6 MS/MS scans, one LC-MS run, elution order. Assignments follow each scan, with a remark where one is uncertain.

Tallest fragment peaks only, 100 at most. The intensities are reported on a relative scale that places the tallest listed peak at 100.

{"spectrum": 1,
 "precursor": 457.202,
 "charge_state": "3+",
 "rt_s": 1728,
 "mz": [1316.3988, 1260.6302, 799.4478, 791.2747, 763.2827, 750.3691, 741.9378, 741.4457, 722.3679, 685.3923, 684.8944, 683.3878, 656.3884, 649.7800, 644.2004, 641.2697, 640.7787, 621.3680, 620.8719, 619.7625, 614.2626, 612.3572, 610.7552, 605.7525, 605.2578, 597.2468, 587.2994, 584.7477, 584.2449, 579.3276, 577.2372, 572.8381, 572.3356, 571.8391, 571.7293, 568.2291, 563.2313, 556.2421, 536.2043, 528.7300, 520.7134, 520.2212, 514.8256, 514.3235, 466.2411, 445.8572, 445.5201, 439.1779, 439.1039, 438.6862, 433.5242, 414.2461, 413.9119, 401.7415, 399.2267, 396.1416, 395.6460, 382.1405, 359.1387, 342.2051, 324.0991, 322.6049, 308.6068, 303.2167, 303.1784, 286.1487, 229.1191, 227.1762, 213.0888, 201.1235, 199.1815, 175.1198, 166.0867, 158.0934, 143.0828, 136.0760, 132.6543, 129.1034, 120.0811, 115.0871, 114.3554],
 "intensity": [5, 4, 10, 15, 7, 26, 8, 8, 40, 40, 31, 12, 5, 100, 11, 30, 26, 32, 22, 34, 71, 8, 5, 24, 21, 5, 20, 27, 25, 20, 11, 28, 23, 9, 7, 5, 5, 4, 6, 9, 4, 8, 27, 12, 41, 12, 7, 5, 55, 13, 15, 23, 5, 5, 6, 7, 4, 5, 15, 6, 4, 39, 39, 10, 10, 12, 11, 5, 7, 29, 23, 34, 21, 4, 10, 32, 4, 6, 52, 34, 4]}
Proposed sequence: AAGNYEFLYQR + a calcium ion in place of two protons (+37.947 Da) (site open)
P(correct): 90%
Peak assignments: 649.7800 y10^2+; 614.2626 y9^2+; 120.0811 immonium F; 466.2411 y3; 115.0871 a2; 175.1198 y1; 136.0760 immonium Y; 641.2697 y10-17^2+; 640.7787 y10-18^2+; 605.7525 y9-17^2+; 605.2578 y9-18^2+; 579.3276 y4; 433.5242 y10^3+; 791.2747 b7; 438.6862 y6-17^2+; 286.1487 y2-17; 644.2004 b6; 577.2372 y8-17^2+; 143.0828 b2; 303.1784 y2; 528.7300 y7^2+; 520.2212 y7-17^2+; 158.0934 y1-17

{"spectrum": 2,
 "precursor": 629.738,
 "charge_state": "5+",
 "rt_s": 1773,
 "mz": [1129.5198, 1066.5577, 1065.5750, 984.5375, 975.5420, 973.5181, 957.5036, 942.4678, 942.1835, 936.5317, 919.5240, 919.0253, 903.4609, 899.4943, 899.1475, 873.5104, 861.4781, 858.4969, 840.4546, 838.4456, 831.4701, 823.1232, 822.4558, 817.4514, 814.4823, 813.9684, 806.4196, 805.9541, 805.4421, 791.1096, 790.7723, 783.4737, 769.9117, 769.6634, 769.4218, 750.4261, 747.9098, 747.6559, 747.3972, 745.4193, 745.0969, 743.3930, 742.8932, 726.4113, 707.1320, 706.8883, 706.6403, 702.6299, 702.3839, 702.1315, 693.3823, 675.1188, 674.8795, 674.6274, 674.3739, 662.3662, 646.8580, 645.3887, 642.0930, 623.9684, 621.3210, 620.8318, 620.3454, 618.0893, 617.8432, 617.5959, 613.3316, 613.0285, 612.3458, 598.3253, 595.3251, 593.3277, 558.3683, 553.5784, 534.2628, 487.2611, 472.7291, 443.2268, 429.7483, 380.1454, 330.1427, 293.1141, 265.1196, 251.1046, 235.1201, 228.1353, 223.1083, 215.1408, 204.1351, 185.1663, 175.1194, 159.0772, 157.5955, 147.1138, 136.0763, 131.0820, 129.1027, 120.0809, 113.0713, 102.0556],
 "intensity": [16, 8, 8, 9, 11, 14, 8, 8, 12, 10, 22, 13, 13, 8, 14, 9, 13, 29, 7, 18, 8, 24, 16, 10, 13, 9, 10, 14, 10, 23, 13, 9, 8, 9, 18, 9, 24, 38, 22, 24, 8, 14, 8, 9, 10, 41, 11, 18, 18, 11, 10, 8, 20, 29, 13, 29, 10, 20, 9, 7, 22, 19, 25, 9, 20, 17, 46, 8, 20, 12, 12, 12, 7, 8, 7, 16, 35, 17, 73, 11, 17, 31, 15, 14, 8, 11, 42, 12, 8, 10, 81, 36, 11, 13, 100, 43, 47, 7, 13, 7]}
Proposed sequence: ASYEINPHGPNQPIKLEGLIDPVKGQW(ox)K
P(correct): 40%
Peak assignments: 136.0763 immonium Y; 429.7483 y7^2+; 129.1027 y1-18; 131.0820 a2; 159.0772 b2; 858.4969 y7; 662.3662 y5; 620.3454 y11-17^2+; 823.1232 y22^3+; 791.1096 y21^3+ iso1; 487.2611 y8^2+; 973.5181 y8; 147.1138 y1; 790.7723 y21^3+; 380.1454 int. SYE; 693.3823 y12^2+; 813.9684 y14^2+; 745.0969 y20^3+; 613.0285 y16^3+; 102.0556 immonium E

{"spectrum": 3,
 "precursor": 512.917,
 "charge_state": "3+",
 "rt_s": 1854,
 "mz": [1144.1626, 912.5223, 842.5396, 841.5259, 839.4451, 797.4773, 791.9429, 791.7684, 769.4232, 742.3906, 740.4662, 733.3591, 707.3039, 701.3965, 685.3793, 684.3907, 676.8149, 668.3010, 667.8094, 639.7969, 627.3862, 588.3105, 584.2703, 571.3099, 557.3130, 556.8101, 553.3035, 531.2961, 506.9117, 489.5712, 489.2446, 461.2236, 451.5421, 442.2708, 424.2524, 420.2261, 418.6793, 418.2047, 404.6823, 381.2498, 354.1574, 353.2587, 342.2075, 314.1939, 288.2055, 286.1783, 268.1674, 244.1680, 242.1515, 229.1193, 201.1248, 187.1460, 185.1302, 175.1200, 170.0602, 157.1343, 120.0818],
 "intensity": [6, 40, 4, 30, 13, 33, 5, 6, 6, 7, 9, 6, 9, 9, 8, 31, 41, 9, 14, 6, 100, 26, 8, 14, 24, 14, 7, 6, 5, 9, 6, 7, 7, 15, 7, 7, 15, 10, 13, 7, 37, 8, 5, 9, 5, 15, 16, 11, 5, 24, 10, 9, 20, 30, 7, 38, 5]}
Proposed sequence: ALGQAIDELGIQDR with a calcium ion in place of two protons (+37.947 Da); the site is not settled
P(correct): 90%
Peak assignments: 676.8149 y12^2+; 157.1343 a2; 175.1200 y1; 588.3105 y5; 185.1302 b2; 667.8094 y12-18^2+; 418.2047 y3; 701.3965 y6; 707.3039 b7; 668.3010 y12-17^2+; 584.2703 y10^2+; 451.5421 y12^3+; 733.3591 y13^2+; 639.7969 y11-17^2+; 531.2961 y4; 242.1515 b3; 506.9117 precursor-18^3+

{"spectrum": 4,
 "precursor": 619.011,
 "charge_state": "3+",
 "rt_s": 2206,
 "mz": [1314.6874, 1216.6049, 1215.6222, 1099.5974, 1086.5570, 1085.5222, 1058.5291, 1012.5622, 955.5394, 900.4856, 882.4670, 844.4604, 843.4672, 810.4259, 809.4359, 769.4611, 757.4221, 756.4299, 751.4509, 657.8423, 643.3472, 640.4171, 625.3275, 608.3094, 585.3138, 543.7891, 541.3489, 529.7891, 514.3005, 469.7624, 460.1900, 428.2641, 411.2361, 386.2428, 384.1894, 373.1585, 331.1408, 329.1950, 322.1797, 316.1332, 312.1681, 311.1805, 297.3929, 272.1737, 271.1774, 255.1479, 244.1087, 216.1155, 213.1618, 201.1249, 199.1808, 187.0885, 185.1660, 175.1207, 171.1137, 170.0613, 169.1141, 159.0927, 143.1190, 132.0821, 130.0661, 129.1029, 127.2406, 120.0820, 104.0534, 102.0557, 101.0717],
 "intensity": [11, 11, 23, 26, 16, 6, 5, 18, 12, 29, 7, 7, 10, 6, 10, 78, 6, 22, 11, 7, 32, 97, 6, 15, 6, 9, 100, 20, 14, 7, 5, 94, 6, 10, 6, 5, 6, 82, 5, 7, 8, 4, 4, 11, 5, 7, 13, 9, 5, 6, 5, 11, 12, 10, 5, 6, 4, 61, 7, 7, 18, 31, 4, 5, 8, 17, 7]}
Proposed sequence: SGKLQELSGWEVLVGPR
P(correct): 99%
Peak assignments: 541.3489 y5; 640.4171 y6; 428.2641 y4; 329.1950 y3; 769.4611 y7; 159.0927 immonium W; 643.3472 b6; 900.4856 b9; 1099.5974 y10; 1215.6222 b11; 756.4299 b7; 1012.5622 y9; 102.0557 immonium E; 1086.5570 b10; 608.3094 b11^2+; 514.3005 b5; 244.1087 int. GW; 955.5394 y8; 185.1660 int. VL-28; 1314.6874 b12; 272.1737 y2; 751.4509 y7-18; 175.1207 y1; 843.4672 b8; 386.2428 b4; 543.7891 b10^2+; 216.1155 int. GW-28; 312.1681 y3-17; 316.1332 int. WE; 882.4670 b9-18; 255.1479 b3-18; 469.7624 y8-17^2+; 101.0717 immonium Q; 657.8423 b12^2+; 331.1408 int. SGW; 411.2361 y4-17; 625.3275 b6-18; 201.1249 int. LS; 213.1618 int. VL; 322.1797 b6^2+; 271.1774 y5^2+

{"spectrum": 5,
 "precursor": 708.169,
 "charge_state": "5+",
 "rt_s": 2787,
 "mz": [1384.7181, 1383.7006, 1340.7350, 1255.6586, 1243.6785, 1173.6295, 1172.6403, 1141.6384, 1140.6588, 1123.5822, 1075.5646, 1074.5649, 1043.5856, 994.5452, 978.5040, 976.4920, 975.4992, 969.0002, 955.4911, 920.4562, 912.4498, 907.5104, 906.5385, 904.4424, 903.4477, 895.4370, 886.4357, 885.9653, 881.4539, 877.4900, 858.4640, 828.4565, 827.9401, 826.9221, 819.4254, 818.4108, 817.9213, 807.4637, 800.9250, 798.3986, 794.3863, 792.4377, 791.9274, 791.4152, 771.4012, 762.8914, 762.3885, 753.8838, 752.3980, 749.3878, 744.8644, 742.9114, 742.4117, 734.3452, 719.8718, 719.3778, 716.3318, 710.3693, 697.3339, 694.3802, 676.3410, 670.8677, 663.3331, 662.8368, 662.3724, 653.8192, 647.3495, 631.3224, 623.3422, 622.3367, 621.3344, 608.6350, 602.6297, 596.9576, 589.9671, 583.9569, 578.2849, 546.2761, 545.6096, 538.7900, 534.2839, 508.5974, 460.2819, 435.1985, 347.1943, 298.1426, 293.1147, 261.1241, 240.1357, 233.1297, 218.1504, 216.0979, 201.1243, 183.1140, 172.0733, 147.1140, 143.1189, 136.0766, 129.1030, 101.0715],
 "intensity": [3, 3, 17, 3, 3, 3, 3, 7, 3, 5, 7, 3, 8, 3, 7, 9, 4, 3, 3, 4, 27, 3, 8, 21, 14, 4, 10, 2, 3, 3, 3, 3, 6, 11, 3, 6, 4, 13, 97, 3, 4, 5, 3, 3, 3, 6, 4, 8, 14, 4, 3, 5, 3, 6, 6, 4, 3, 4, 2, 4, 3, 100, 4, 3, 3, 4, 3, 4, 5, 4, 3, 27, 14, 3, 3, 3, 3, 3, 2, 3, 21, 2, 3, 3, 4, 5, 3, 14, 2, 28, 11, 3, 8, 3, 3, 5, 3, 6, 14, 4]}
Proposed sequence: EVDKFN(deam)GLKYELSQNGLPYPAEHVLAYLEAK
P(correct): 90%
Peak assignments: 670.8677 y12^2+; 800.9250 y14^2+; 233.1297 int. PY-28; 608.6350 b16^3+; 912.4498 b16^2+; 904.4424 b8; 534.2839 y14^3+; 1340.7350 y12; 752.3980 y13^2+; 903.4477 b16-18^2+; 261.1241 int. PY; 129.1030 y1-18; 807.4637 y7; 218.1504 y2; 826.9221 b14^2+; 886.4357 b8-18; 753.8838 b13-18^2+; 1043.5856 y9; 201.1243 a2; 906.5385 y8; 734.3452 b6; 762.8914 b13^2+; 818.4108 b14-17^2+; 136.0766 immonium Y; 147.1140 y1; 623.3422 y5; 298.1426 int. PAE; 101.0715 immonium Q; 817.9213 b14-18^2+; 663.3331 b11^2+ iso1; 710.3693 b12-18^2+; 694.3802 y6; 622.3367 y11^2+; 719.3778 b12^2+; 653.8192 b11-18^2+; 347.1943 y3; 216.0979 int. SQ; 662.8368 b11^2+; 460.2819 y4; 435.1985 int. PAEH; 1172.6403 y10; 172.0733 int. NG; 293.1147 int. YE; 716.3318 b6-18; 1243.6785 y11; 791.9274 y14-18^2+; 969.0002 b17^2+; 885.9653 y16^2+

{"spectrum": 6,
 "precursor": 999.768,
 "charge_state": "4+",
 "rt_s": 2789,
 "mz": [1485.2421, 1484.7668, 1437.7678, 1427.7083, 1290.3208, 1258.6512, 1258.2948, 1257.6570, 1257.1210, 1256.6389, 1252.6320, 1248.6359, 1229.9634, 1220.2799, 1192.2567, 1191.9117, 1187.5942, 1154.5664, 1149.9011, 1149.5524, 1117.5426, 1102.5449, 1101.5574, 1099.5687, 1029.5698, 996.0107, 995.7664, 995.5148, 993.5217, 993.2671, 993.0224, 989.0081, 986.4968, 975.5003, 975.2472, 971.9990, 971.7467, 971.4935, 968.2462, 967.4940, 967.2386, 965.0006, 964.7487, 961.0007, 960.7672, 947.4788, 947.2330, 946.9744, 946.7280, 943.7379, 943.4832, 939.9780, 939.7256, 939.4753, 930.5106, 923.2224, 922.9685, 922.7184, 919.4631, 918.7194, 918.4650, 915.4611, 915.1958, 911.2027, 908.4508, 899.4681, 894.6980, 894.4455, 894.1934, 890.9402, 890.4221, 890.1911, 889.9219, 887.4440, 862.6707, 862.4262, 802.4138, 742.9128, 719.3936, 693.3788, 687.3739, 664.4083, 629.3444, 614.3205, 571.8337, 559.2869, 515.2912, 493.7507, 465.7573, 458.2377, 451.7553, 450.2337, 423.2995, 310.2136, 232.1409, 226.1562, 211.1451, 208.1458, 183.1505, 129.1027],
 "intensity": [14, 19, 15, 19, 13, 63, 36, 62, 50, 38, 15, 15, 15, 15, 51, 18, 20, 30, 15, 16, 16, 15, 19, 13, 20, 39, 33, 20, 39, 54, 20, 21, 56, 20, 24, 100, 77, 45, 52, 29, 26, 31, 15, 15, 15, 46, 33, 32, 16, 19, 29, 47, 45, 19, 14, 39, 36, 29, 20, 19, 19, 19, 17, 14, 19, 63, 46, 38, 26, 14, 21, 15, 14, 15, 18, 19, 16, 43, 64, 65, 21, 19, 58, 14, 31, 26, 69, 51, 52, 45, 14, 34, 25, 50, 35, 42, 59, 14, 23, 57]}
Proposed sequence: YSGGVLPQPGSVEGVDRELIELAEQ(deam)TPAAVEELIDRR as its M+2 isotope
P(correct): 15%
Other possibilities: YSGGVLPQPGSVEGVDRELIELAEQTPAAVEELIDRR as its M+3 isotope 15%
Peak assignments for the first candidate: 515.2912 y8^2+; 899.4681 b9; 465.7573 y7^2+; 559.2869 b6-18; 1029.5698 y8; 939.4753 b10-17; 1427.7083 b15; 802.4138 b8; 1248.6359 b24^2+; 930.5106 y7

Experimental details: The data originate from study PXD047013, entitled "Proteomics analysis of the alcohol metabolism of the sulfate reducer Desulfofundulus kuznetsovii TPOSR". Sample from Desulfofundulus sp. TPOSR. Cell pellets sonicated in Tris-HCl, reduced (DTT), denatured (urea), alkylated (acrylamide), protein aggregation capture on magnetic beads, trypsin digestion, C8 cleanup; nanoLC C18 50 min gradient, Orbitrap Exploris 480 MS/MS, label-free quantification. Experimental condition: strain: TPOSR (DSM 110707); genome: GCF_011393055.1; material: cells; treatment: lactate (20 mM) as electron donor; time: mid-exponential phase. The proteins were cleaved with trypsin. Spectra were recorded on Orbitrap Exploris 480 using HCD fragmentation.